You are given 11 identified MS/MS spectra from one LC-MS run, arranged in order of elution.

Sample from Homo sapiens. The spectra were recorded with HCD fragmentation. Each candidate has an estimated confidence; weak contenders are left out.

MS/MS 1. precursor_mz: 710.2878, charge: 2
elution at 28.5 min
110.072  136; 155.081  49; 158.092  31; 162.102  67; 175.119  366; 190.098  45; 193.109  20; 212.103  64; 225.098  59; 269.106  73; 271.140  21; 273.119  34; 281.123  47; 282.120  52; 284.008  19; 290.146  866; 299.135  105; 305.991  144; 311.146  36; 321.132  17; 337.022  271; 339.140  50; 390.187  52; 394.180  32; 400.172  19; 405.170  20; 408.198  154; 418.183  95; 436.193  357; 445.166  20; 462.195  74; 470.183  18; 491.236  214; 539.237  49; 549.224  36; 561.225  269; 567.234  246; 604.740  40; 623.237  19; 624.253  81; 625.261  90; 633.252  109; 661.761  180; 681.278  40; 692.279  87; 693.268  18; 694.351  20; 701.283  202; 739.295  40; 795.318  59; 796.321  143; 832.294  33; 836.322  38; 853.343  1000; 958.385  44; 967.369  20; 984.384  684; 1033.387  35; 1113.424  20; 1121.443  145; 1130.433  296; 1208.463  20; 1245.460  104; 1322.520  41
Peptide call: PGGSHMGGNYGDDR
Confidence: 99%
Modified residues: none | Elemental formula: C56H82N20O22S | Theoretical neutral mass: 1418.5633 Da | Neutral mass: 1418.561 Da
Peak identities: 110.07 is immonium H; 155.08 is b2; 158.09 is y1-17; 175.12 is y1; 212.10 is b3; 225.10 is internal SH; 269.11 is internal HM; 271.14 is a4; 273.12 is y2-17; 281.12 is b4-18; 282.12 is internal GSH; 290.15 is y2; 299.14 is b4; 339.14 is internal GGSH; 405.17 is y3; 408.20 is a5; 418.18 is b5-18; 436.19 is b5; 445.17 is y4-17; 462.20 is y4; 539.24 is a6; 549.22 is b6-18; 561.23 is y10^2+; 567.23 is b6; 604.74 is y11^2+; 623.24 is b13^2+; 624.25 is b7; 625.26 is y5; 633.25 is y12^2+; 661.76 is y13^2+; 681.28 is b8; 701.28 is precursor-18^2+; 739.30 is y6; 795.32 is b9; 796.32 is y7; 836.32 is y8-17; 853.34 is y8; 958.39 is b10; 984.38 is y9; 1121.44 is y10; 1130.43 is b12; 1208.46 is y11; 1245.46 is b13; 1322.52 is y13

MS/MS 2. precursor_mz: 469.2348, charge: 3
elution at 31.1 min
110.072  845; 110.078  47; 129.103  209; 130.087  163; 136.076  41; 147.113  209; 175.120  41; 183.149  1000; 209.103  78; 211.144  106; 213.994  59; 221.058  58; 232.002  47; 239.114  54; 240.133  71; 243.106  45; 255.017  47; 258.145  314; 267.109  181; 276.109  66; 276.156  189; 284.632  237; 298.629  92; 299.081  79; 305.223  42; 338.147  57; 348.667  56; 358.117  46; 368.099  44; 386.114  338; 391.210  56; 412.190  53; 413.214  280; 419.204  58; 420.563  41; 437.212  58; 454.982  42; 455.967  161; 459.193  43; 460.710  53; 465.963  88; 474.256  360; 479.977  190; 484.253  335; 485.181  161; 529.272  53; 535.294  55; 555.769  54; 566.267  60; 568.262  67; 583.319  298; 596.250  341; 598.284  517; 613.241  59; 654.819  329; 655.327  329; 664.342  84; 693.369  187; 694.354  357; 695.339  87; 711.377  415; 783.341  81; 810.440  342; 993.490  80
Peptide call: PISC[+57.0215]HVQ[+0.9840]VAHEK
Confidence: 85%
Other candidates: PISC[+57.0215]HVQVAHEK selected as M+1 (15%)
Deamidation and a 13C precursor both add about 1 Da.
Modified residues: carbamidomethylation on C4 and deamidation on Q7 | Elemental formula: C60H96N18O19S | Theoretical neutral mass: 1404.6820 Da | Neutral mass: 1404.683 Da
Peak identities, assuming the first: 110.07 is immonium H; 129.10 is y1-18; 130.09 is y1-17; 147.11 is y1; 183.15 is a2; 209.10 is internal AH; 211.14 is b2; 239.11 is internal HE-28; 258.15 is y2-18; 267.11 is internal HE; 276.16 is y2; 338.15 is internal AHE; 412.19 is b7^2+; 413.21 is y3; 437.21 is internal Q[+0.9840]VAH; 484.25 is y4; 583.32 is y5; 598.28 is y10^2+; 654.82 is y11^2+; 694.35 is y6-18; 695.34 is y6-17; 993.49 is b9

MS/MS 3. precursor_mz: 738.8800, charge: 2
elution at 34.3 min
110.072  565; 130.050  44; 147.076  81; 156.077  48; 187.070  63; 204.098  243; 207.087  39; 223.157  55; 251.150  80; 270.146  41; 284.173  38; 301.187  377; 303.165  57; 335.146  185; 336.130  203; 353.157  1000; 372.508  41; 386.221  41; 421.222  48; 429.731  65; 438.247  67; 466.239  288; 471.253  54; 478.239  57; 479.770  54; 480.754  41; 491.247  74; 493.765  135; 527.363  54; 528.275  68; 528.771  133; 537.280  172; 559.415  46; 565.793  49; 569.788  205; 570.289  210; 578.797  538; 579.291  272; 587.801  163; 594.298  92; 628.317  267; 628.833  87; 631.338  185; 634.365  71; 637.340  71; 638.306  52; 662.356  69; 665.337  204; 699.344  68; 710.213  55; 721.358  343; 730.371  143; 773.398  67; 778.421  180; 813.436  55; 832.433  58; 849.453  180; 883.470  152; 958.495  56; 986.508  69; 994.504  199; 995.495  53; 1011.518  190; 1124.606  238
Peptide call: TNHIQALAHSTVGQ
Confidence: 99%
Modified residues: none | Elemental formula: C62H101N21O21 | Theoretical neutral mass: 1475.7481 Da | Neutral mass: 1475.745 Da
Peak identities: 110.07 is immonium H; 130.05 is y1-17; 147.08 is y1; 187.07 is y2-17; 204.10 is y2; 223.16 is internal HI-28; 251.15 is internal HI; 303.17 is y3; 335.15 is b3-18; 336.13 is b3-17; 353.16 is b3; 438.25 is a4; 466.24 is b4; 491.25 is y5; 493.77 is b9^2+; 528.28 is b10-18^2+; 528.77 is b10-17^2+; 537.28 is b10^2+; 578.80 is b11-18^2+; 579.29 is b11-17^2+; 587.80 is b11^2+; 594.30 is b5; 628.32 is y6; 628.83 is b12-17^2+; 631.34 is y12^2+; 637.34 is b12^2+; 665.34 is b6; 699.34 is y7; 730.37 is precursor-17^2+; 778.42 is b7; 832.43 is b8-17; 849.45 is b8; 883.47 is y9; 986.51 is b9; 994.50 is y10-17; 1011.52 is y10; 1124.61 is y11

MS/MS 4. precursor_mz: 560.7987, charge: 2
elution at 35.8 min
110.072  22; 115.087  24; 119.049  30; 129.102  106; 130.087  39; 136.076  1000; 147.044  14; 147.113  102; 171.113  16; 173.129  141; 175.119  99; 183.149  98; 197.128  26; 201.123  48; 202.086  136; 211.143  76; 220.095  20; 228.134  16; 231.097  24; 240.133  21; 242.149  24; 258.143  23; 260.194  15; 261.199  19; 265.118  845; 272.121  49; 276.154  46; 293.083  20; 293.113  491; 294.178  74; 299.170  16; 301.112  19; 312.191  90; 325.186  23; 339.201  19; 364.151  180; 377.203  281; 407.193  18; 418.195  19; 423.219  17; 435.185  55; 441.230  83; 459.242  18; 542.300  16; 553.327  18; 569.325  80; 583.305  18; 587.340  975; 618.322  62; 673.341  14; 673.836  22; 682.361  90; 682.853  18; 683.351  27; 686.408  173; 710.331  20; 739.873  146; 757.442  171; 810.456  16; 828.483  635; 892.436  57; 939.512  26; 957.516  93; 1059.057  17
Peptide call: YEAAVPITEK
Confidence: 99%
Modified residues: none | Elemental formula: C51H81N11O17 | Theoretical neutral mass: 1119.5812 Da | Neutral mass: 1119.583 Da
Peak identities: 129.10 is y1-18; 130.09 is y1-17; 136.08 is immonium Y; 147.11 is y1; 171.11 is internal AV; 183.15 is internal PI-28; 197.13 is internal VP; 211.14 is internal PI; 231.10 is internal TE; 242.15 is internal AAV; 258.14 is y2-18; 265.12 is a2; 272.12 is internal EAA; 276.15 is y2; 293.11 is b2; 312.19 is internal PIT; 339.20 is internal AAVP; 364.15 is b3; 377.20 is y3; 407.19 is a4; 435.19 is b4; 569.33 is y5-18; 587.34 is y5; 686.41 is y6; 757.44 is y7; 828.48 is y8; 939.51 is y9-18; 957.52 is y9

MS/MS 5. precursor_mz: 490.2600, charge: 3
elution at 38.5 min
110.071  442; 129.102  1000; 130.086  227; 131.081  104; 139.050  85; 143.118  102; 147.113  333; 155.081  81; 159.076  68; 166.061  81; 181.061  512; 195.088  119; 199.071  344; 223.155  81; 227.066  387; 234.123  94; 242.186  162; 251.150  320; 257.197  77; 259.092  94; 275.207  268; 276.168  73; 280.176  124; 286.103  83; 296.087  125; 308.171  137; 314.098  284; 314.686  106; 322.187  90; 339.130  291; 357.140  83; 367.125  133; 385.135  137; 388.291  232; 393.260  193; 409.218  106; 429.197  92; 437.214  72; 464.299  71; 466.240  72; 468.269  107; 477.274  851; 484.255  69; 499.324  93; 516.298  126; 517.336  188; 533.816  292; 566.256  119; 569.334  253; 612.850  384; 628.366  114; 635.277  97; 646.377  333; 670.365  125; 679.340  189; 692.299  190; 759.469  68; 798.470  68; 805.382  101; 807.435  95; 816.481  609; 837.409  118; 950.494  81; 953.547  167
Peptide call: EDSALHGIEELKK
Confidence: 99%
Modified residues: none | Elemental formula: C63H105N17O23 | Theoretical neutral mass: 1467.7569 Da | Neutral mass: 1467.758 Da
Peak identities: 110.07 is immonium H; 129.10 is y1-18; 130.09 is y1-17; 131.08 is internal SA-28; 147.11 is y1; 159.08 is internal SA; 195.09 is internal HG; 223.16 is internal LH-28; 227.07 is b2-18; 242.19 is internal LK; 251.15 is internal LH; 257.20 is y2-18; 259.09 is internal EE; 275.21 is y2; 308.17 is internal LHG; 314.10 is b3-18; 314.69 is y5-18^2+; 322.19 is internal ALH; 385.14 is b4-18; 388.29 is y3; 409.22 is internal SALH; 429.20 is internal GIEE; 437.21 is internal HGIE; 468.27 is y8-18^2+; 477.27 is y8^2+; 484.26 is precursor-18^3+; 499.32 is y4-18; 517.34 is y4; 533.82 is y9^2+; 569.33 is y10^2+; 612.85 is y11^2+; 628.37 is y5-18; 635.28 is b6-18; 646.38 is y5; 670.37 is y12^2+; 692.30 is b7-18; 798.47 is y7-18; 805.38 is b8-18; 816.48 is y7; 953.55 is y8

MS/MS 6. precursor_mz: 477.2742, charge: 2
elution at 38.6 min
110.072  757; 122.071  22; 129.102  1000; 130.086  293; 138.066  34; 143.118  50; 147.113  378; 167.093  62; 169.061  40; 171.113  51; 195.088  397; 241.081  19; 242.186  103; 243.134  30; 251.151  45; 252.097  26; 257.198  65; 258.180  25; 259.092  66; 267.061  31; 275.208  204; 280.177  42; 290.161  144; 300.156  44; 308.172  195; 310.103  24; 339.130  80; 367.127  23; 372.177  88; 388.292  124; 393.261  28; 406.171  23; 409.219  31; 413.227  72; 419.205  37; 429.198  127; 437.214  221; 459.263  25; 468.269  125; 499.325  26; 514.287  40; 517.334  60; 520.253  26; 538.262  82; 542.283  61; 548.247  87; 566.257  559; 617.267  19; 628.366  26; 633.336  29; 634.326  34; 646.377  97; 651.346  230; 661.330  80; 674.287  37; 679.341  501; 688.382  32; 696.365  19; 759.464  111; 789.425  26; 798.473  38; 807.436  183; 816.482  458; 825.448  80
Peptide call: HGIEELKK
Confidence: 99%
Modified residues: none | Elemental formula: C42H72N12O13 | Theoretical neutral mass: 952.5342 Da | Neutral mass: 952.534 Da
Peak identities: 110.07 is immonium H; 129.10 is y1-18; 130.09 is y1-17; 143.12 is internal GI-28; 147.11 is y1; 167.09 is a2; 171.11 is internal GI; 195.09 is b2; 241.08 is internal EE-18; 242.19 is internal LK; 243.13 is internal IE; 257.20 is y2-18; 258.18 is y2-17; 259.09 is internal EE; 275.21 is y2; 280.18 is a3; 290.16 is b3-18; 300.16 is internal GIE; 308.17 is b3; 372.18 is internal IEE; 388.29 is y3; 409.22 is a4; 419.21 is b4-18; 429.20 is internal GIEE; 437.21 is b4; 468.27 is precursor-18^2+; 499.33 is y4-18; 517.33 is y4; 538.26 is a5; 548.25 is b5-18; 566.26 is b5; 628.37 is y5-18; 646.38 is y5; 651.35 is a6; 661.33 is b6-18; 679.34 is b6; 759.46 is y6; 789.43 is b7-18; 798.47 is y7-18; 807.44 is b7; 816.48 is y7

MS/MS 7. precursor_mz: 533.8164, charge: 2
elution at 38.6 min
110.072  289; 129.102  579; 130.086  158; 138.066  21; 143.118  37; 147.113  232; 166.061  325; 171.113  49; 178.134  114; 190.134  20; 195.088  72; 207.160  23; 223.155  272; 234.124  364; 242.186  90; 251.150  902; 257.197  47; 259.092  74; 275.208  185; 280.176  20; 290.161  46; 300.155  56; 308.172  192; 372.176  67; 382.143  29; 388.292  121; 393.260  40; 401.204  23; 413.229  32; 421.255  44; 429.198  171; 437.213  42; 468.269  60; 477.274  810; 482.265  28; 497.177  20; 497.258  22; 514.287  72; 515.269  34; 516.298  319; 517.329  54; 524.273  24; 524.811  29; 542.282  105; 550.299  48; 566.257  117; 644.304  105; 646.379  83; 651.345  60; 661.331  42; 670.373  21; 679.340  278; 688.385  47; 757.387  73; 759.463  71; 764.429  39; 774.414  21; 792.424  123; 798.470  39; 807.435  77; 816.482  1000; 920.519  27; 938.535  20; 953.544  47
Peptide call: LHGIEELKK
Confidence: 99%
Modified residues: none | Elemental formula: C48H83N13O14 | Theoretical neutral mass: 1065.6182 Da | Neutral mass: 1065.618 Da
Peak identities: 110.07 is immonium H; 129.10 is y1-18; 130.09 is y1-17; 143.12 is internal GI-28; 147.11 is y1; 171.11 is internal GI; 195.09 is internal HG; 223.16 is a2; 242.19 is internal LK; 251.15 is b2; 257.20 is y2-18; 259.09 is internal EE; 275.21 is y2; 280.18 is a3; 290.16 is b3-18; 300.16 is internal GIE; 308.17 is b3; 372.18 is internal IEE; 388.29 is y3; 393.26 is a4; 421.26 is b4; 429.20 is internal GIEE; 437.21 is internal HGIE; 468.27 is y8-18^2+; 477.27 is y8^2+; 517.33 is y4; 524.81 is precursor-18^2+; 550.30 is b5; 646.38 is y5; 651.35 is a6; 661.33 is b6-18; 679.34 is b6; 759.46 is y6; 764.43 is a7; 774.41 is b7-18; 792.42 is b7; 798.47 is y7-18; 816.48 is y7; 920.52 is b8; 953.54 is y8

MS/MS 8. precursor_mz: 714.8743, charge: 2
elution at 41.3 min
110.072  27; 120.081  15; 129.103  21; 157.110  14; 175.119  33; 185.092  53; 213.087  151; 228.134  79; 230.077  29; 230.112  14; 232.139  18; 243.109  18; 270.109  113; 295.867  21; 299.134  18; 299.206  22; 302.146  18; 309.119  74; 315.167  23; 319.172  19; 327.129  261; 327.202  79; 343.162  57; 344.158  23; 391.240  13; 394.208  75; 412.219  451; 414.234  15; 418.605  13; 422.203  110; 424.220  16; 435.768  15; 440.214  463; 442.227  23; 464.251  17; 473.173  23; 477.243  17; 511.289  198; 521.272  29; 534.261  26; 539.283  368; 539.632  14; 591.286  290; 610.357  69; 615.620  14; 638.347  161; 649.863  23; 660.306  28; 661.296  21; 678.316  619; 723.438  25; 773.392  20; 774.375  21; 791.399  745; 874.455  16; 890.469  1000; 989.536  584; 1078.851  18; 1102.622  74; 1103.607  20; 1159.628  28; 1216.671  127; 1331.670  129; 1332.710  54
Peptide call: PDGGLVVLSGGGTSGR
Confidence: 99%
Modified residues: none | Elemental formula: C59H101N19O22 | Theoretical neutral mass: 1427.7369 Da | Neutral mass: 1427.734 Da
Peak identities: 157.11 is y1-18; 175.12 is y1; 185.09 is a2; 213.09 is b2; 228.13 is internal GGL; 230.08 is internal DGG; 232.14 is y2; 270.11 is b3; 299.13 is a4; 302.15 is y3-17; 309.12 is b4-18; 315.17 is internal LSGG; 319.17 is y3; 327.13 is b4; 327.20 is internal GGLV; 343.16 is internal DGGL; 412.22 is a5; 422.20 is b5-18; 440.21 is b5; 477.24 is y5; 511.29 is a6; 521.27 is b6-18; 534.26 is y6; 539.28 is b6; 591.29 is y7; 610.36 is a7; 638.35 is b7; 660.31 is y8-18; 661.30 is y8-17; 678.32 is y8; 773.39 is y9-18; 774.38 is y9-17; 791.40 is y9; 890.47 is y10; 989.54 is y11; 1102.62 is y12; 1159.63 is y13; 1216.67 is y14

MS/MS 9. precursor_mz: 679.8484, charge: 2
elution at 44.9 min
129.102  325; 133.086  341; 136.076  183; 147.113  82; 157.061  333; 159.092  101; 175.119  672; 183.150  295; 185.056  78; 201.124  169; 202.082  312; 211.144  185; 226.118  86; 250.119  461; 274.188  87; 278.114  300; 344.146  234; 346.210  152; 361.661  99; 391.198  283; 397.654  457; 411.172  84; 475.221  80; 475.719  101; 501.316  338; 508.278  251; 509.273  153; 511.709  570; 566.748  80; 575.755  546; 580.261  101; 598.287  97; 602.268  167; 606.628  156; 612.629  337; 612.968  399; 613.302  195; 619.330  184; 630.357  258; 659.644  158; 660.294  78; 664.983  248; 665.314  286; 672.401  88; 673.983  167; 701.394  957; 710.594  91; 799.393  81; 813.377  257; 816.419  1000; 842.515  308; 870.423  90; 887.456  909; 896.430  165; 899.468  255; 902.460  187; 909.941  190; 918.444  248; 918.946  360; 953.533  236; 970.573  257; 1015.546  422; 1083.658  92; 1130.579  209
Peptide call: DLDKADAENIVR
Confidence: 99%
Modified residues: none | Elemental formula: C56H95N17O22 | Theoretical neutral mass: 1357.6838 Da | Neutral mass: 1357.682 Da
Peak identities: 175.12 is y1; 201.12 is a2; 274.19 is y2; 344.15 is b3; 501.32 is y4; 508.28 is y9^2+; 630.36 is y5; 701.39 is y6; 799.39 is y7-17; 816.42 is y7; 870.42 is y8-17; 887.46 is y8; 1015.55 is y9; 1130.58 is y10

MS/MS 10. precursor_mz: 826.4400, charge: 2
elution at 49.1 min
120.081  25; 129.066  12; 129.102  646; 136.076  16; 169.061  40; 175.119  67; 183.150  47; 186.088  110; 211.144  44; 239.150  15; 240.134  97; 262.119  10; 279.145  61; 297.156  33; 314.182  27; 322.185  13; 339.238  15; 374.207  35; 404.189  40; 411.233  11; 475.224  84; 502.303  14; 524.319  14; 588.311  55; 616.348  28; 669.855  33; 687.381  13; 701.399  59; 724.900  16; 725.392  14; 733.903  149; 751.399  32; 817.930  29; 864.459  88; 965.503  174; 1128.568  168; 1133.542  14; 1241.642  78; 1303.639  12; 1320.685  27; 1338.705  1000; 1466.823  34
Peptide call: GQKPLYTYLIAGGDR
Confidence: 99%
Modified residues: none | Elemental formula: C75H118N20O22 | Theoretical neutral mass: 1650.8730 Da | Neutral mass: 1650.865 Da
Peak identities: 129.07 is internal AG; 136.08 is immonium Y; 169.06 is b2-17; 175.12 is y1; 183.15 is internal PL-28; 186.09 is b2; 211.14 is internal PL; 297.16 is b3-17; 314.18 is b3; 339.24 is internal KPL; 374.21 is internal PLY; 404.19 is y4; 411.23 is b4; 475.22 is y5; 502.30 is internal KPLY; 524.32 is b5; 588.31 is y6; 669.86 is y12^2+; 687.38 is b6; 701.40 is y7; 724.90 is y13-18^2+; 725.39 is y13-17^2+; 733.90 is y13^2+; 751.40 is internal PLYTYL; 817.93 is precursor-17^2+; 864.46 is y8; 965.50 is y9; 1128.57 is y10; 1241.64 is y11; 1320.69 is y12-18; 1338.71 is y12

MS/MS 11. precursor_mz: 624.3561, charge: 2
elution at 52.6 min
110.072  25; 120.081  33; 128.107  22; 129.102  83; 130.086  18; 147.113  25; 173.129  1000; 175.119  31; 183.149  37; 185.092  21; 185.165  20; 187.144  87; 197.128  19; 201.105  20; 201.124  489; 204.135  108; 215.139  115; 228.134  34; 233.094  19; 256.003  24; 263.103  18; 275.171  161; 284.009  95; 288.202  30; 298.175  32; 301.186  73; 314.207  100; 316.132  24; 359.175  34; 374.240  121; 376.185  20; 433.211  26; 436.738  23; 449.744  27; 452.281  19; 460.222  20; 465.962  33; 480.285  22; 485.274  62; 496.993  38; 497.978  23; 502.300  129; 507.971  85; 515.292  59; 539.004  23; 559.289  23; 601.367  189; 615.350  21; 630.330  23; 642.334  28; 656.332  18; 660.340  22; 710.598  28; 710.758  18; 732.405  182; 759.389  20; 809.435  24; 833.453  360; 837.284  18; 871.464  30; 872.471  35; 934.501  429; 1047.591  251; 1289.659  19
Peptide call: SILTTMVQVAGK
Confidence: 99%
Modified residues: none | Elemental formula: C54H98N14O17S | Theoretical neutral mass: 1246.6955 Da | Neutral mass: 1246.698 Da
Peak identities: 129.10 is y1-18; 130.09 is y1-17; 147.11 is y1; 173.13 is a2; 187.14 is internal LT-28; 197.13 is internal LT-18; 201.12 is b2; 204.14 is y2; 215.14 is internal LT; 228.13 is internal VQ; 233.09 is internal TM; 275.17 is y3; 301.19 is y6^2+; 314.21 is b3; 359.18 is internal MVQ; 374.24 is y4; 433.21 is internal TTMV; 460.22 is internal TMVQ; 485.27 is y5-17; 502.30 is y5; 515.29 is y10-18^2+; 601.37 is y6; 615.35 is precursor-18^2+; 732.41 is y7; 833.45 is y8; 934.50 is y9; 1047.59 is y10